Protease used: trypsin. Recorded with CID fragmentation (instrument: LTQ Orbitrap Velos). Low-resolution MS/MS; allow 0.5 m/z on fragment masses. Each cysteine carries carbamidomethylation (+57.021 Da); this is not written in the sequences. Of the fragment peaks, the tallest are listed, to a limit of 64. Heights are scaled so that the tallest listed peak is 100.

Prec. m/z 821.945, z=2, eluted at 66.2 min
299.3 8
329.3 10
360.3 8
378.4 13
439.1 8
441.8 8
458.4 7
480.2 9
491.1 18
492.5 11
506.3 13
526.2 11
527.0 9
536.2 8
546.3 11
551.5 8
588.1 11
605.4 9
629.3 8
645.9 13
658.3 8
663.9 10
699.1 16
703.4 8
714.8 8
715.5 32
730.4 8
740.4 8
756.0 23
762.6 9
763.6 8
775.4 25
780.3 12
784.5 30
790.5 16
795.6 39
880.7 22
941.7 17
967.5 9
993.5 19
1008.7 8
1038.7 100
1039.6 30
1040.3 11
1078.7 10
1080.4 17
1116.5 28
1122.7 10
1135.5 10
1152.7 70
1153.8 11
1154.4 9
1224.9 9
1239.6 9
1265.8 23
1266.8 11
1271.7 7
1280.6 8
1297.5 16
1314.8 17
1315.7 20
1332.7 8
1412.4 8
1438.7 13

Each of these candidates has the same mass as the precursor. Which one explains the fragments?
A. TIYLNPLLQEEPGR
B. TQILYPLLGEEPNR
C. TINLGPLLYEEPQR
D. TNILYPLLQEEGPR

Selected: A, TIYLNPLLQEEPGR.

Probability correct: 99%
Assignments: 1038.7 is y9, 1152.7 is y10, 715.5 is y6, 1039.6 is y9 13C, 1265.8 is y11, 941.7 is y8, 1314.8 is b11, 378.4 is b3, 1153.8 is y10 13C, 1266.8 is y11 13C, 329.3 is y3, 605.4 is b5, 360.3 is b3-H2O, 714.8 is y12²⁺, 458.4 is y4